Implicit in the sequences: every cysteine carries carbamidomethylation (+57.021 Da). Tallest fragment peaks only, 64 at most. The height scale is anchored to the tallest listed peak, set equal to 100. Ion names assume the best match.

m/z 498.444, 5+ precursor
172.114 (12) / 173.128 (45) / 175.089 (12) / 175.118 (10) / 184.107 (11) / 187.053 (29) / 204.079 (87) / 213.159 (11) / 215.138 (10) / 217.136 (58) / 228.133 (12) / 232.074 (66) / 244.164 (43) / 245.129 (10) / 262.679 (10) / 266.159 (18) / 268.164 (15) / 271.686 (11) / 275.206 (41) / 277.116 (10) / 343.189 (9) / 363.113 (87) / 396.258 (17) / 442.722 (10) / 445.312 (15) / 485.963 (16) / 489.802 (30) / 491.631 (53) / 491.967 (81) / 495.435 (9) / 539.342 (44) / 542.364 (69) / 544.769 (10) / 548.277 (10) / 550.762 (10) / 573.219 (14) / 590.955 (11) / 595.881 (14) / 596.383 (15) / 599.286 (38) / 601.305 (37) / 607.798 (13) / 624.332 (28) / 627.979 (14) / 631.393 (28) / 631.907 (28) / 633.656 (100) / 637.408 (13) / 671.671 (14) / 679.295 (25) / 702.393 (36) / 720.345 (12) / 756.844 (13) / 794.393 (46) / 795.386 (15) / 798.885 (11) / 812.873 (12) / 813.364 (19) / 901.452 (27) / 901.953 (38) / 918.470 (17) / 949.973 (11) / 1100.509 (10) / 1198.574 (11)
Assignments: a2 (204.08), b2 (232.07), int(PGI) (268.16), y5++ (271.69), y2 (275.21), y6-NH3++ (343.19), b3 (363.11), int(PGIK) (396.26), y4 (445.31), y5 (542.36), b5-NH3 (573.22), y15+++ (601.31), y16+++ (633.66), y17+++ (671.67), y6 (702.39), y15++ (901.45), y15++ 13C (901.95), y8 (918.47), y16++ (949.97)
Likeliest peptide: CAMLNPPNRCLKDTDCPGIKK (prob. 99%)
Chemical formula: C102H174N32O32S4; Monoisotopic mass: 2487.1855 Da; Backbone bonds with an ion: 10 of 20; Neutral mass: 2487.184 Da; Residues whose order the peaks leave open: C1-A2, P7-D13, T14-D15, G18-I19

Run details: The sample is from Homo sapiens. Sample conditions: material: urine; method: MStern blot, Q Exactive, 75 min gradient, DDA. Proteins were cut into peptides with trypsin. Spectra were acquired by HCD fragmentation.